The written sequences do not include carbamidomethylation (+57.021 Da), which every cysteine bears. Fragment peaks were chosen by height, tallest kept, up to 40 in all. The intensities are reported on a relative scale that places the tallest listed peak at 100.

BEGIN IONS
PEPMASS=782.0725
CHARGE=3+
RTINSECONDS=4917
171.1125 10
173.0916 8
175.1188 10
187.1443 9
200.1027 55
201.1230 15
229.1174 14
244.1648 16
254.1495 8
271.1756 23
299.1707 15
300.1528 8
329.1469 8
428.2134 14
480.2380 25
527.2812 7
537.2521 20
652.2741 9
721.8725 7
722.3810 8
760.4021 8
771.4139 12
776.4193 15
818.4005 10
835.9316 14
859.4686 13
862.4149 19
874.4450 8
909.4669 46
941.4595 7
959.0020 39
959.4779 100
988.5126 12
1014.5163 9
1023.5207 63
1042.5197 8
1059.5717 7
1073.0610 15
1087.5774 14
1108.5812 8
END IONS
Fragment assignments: y(5) = 537.2521 | y(6) = 652.2741 | y(8) = 862.4149 | y(9) 2+ = 480.2380 | y(13) 2+ = 721.8725 | y(14) 2+ = 771.4139 | y(15) 2+ = 835.9316 | y(16) 2+ = 909.4669 | y(17) 2+ = 959.0020 | y(18) 2+ = 1023.5207 | y(19) 2+ = 1073.0610 | y(20) 2+ = 1108.5812 | b(3) = 200.1027 | b(4) = 299.1707 | b(5) = 428.2134 | b(6) = 527.2812 | y(3)-H2O 2+ = 173.0916 | y(9)-H2O = 941.4595 | y(18)-H2O 2+ = 1014.5163 | a(4) = 271.1756 | int. AV = 171.1125 | int. VE-CO = 201.1230 | int. VE = 229.1174 | int. AVE = 300.1528
Peptide call: GAAVEVFEVLDRVPPIDSSSEK, confident
Monoisotopic mass: 2343.1958 Da | Error: -0.1 ppm | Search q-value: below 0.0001 | Order not fixed by the main ion series: G1-A2, L10-V13, P15-I16, S18-K22

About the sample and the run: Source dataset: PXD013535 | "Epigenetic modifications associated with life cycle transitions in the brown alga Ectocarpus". Organism(s): Ectocarpus siliculosus. Sample conditions: strain: Ec32; material: histones from isolated nuclei; extract: acid-extracted histones, SDS-PAGE gel band, protease digest. Protease used: trypsin. How were the spectra acquired? On Q Exactive HF-X, using HCD.